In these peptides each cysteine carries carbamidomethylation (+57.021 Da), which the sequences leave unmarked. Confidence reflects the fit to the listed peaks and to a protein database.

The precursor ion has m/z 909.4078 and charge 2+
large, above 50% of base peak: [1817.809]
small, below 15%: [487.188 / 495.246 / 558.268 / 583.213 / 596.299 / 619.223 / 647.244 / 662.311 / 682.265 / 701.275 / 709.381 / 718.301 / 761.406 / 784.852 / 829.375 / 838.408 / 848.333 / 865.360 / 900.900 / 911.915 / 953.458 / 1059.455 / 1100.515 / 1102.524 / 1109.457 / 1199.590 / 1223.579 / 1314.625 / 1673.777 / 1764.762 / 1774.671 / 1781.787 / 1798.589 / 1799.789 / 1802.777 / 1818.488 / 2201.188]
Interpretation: GSSNGTDVFDEITYGGAK (good)
Modifications: none; Molecular formula: C77H116N20O31; Monoisotopic mass: 1816.8115 Da; Mass error: -5.8 ppm; Matched intensity: 76%; Bond coverage: 7 of 17; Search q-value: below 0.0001; From protein: Uncharacterized protein (PDIGIT_LOCUS10603, A0A9W4XTX7); Location: 437-454; Neutral mass: 1816.801 Da; Order not fixed by the main ion series: G1-S2, S3-T6, D10-E11, T13-K18
Marked peaks: 487.188 is b6-NH3, 596.299 is y6, 619.223 is b7, 701.275 is b8-NH3, 709.381 is y7, 718.301 is b8, 784.852 is y15-H2O^2, 848.333 is b9-NH3, 865.360 is b9, 900.900 is precursor-NH3^2, 953.458 is y9, 1100.515 is y10, 1109.457 is b11, 1199.590 is y11, 1314.625 is y12, 1673.777 is y16, 1817.809 is precursor

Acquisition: The specimen is from Periconia digitata. Conditions of this sample: strain: Y3 (CNCM I-4278); material: mycelium. Enzyme: trypsin. Note that the instrument was timsTOF Pro.